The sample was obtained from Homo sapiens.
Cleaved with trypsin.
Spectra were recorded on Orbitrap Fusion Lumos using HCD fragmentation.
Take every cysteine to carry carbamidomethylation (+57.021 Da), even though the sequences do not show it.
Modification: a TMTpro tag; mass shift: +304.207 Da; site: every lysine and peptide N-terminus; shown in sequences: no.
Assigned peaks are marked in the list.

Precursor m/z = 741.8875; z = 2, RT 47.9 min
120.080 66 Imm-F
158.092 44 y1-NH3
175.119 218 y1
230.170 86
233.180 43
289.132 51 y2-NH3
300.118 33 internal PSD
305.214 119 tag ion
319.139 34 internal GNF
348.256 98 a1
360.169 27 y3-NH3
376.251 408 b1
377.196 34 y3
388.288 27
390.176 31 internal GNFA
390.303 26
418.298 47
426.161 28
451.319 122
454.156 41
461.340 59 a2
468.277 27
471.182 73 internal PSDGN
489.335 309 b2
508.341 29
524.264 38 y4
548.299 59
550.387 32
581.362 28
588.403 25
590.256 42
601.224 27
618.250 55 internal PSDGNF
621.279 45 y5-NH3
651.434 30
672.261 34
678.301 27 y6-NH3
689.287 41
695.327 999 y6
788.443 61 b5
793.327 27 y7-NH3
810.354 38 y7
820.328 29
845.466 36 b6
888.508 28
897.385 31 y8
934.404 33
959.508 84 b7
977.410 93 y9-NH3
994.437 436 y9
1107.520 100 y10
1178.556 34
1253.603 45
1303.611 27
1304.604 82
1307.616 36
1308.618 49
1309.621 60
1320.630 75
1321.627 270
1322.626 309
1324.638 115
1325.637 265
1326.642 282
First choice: AIPSDGNFAMR [confident]
Modifications: only the fixed ones | Error: -1.1 ppm | Bond coverage: 9 of 10 | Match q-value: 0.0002 | Species: Homo sapiens